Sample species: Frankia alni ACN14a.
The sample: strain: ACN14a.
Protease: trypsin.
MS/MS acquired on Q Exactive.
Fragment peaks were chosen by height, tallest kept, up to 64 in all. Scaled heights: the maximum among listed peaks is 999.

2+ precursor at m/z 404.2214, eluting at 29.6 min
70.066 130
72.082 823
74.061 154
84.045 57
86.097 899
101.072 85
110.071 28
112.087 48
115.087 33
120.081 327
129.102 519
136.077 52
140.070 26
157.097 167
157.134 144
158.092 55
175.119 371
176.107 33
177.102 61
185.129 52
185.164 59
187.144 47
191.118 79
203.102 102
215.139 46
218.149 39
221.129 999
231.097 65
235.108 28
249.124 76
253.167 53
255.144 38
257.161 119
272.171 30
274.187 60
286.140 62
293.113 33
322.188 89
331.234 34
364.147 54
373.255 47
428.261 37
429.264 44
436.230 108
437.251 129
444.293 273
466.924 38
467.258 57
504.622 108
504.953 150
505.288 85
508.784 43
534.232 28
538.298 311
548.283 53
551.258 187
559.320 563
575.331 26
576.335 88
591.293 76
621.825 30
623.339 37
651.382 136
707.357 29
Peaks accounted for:
  175.119 y1
  274.187 y2
  373.255 y3
  444.293 y4
  559.320 y5
  249.124 b2
  364.147 b3
  158.092 y1-NH3
  257.161 y2-NH3
  74.061 a1
  221.129 a2
  286.140 int(DAV)
  72.082 Imm-V
  112.087 Imm-R-NH3
  120.081 Imm-F
Leading candidate: TFDAVVR
Est. probability: 0.99
Not ruled out: n/a
Cleavages seen: 5 of 6 | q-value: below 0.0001 | From protein: Aconitate hydratase A (acnA, Q0RP21) | Measured neutral mass: 806.428 Da